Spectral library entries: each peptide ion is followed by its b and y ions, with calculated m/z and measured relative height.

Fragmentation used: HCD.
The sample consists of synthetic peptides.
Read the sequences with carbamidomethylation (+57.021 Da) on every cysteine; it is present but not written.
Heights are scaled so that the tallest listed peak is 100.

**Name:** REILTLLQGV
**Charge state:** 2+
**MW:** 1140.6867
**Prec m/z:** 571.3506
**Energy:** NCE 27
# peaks
726.451, 100 [b6]
839.535, 88 [b7]
967.594, 43 [b8]
175.108, 25 [y2]
303.166, 24 [y3]
613.367, 21 [b5]
420.271, 19 [b7 2+]
512.811, 19 [b9 2+]
363.729, 11 [b6 2+]
1024.615, 10 [b9]
512.319, 10 [b4]
399.235, 6 [b3]
118.086, 6 [y1]
416.250, 6 [y4]
484.300, 4 [b8 2+]
529.334, 2 [y5]
743.466, 2 [y7]
630.382, 1 [y6]
307.187, 1 [b5 2+]
856.550, 1 [y8]

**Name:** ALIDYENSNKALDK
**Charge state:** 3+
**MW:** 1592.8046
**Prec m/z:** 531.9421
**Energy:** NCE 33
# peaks
648.807, 100 [y11 2+]
705.345, 79 [b6]
705.349, 79 [y12 2+]
591.293, 69 [y10 2+]
185.128, 56 [b2]
889.474, 49 [y8]
262.140, 38 [y2]
1018.516, 28 [y9]
147.113, 25 [y1]
775.431, 18 [y7]
446.261, 18 [y4]
509.762, 15 [y9 2+]
375.224, 14 [y3]
1181.580, 12 [y10]
445.241, 11 [y8 2+]
688.399, 9 [y6]
1296.607, 8 [y11]
574.356, 5 [y5]
1148.558, 2 [b10]
298.213, 2 [b3]
761.891, 2 [y13 2+]
388.219, 2 [y7 2+]

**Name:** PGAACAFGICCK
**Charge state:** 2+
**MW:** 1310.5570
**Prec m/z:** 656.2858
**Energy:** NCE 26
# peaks
226.119, 100 [b3]
637.280, 81 [y5]
297.156, 79 [b4]
467.174, 79 [y3]
155.081, 65 [b2]
784.348, 60 [y6]
1015.416, 59 [y8]
855.385, 56 [y7]
147.113, 52 [y1]
307.143, 39 [y2]
675.292, 35 [b7]
1214.511, 33 [y11]
457.186, 33 [b5]
528.224, 30 [b6]
1086.453, 29 [y9]
1157.490, 24 [y10]
580.258, 15 [y4]
732.313, 11 [b8]
508.212, 7 [y8 2+]

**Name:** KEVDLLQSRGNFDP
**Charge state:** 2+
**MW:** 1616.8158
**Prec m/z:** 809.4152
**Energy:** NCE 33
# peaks
751.884, 100 [b13 2+]
116.071, 81 [y1]
1146.590, 58 [y10]
920.422, 44 [y8]
792.363, 41 [y7]
472.240, 36 [b4]
1033.506, 32 [y9]
357.213, 31 [b3]
1360.686, 31 [y12]
585.324, 29 [b5]
1261.617, 25 [y11]
258.145, 22 [b2]
231.098, 21 [y2]

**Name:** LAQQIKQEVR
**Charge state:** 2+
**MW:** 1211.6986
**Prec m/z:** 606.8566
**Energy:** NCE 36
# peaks
659.383, 100 [y5]
900.526, 79 [y7]
772.468, 77 [y6]
274.187, 65 [y2]
531.289, 49 [y4]
550.315, 42 [y9 2+]
1028.585, 36 [y8]
175.119, 35 [y1]
313.187, 26 [b3]
441.246, 25 [b4]
185.128, 20 [b2]
403.230, 14 [y3]
514.796, 13 [y8 2+]

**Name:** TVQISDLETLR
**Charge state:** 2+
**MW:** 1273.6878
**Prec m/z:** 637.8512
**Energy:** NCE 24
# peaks
833.436, 100 [y7]
329.182, 81 [b3]
946.520, 64 [y8]
1074.579, 59 [y9]
529.298, 55 [b5]
537.793, 54 [y9 2+]
201.123, 52 [b2]
746.404, 22 [y6]
518.293, 21 [y4]
631.377, 18 [y5]
389.251, 17 [y3]
442.266, 15 [b4]
175.119, 7 [y1]
417.222, 7 [y7 2+]
587.327, 4 [y10 2+]
288.203, 4 [y2]
757.409, 2 [b7]
644.325, 1 [b6]
473.764, 1 [y8 2+]
886.452, 1 [b8]
316.192, 1 [y5 2+]

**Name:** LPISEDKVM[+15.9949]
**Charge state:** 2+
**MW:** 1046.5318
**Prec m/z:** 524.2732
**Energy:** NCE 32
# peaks
467.731, 100 [y8 2+]
724.318, 95 [y6]
166.053, 66 [y1]
211.144, 56 [b2]
837.402, 39 [y7]
934.455, 13 [y8]
508.244, 12 [y4]
637.286, 10 [y5]
393.217, 6 [y3]
265.122, 6 [y2]
783.425, 4 [b7]
324.228, 4 [b3]
411.260, 3 [b4]
655.330, 3 [b6]
419.205, 2 [y7 2+]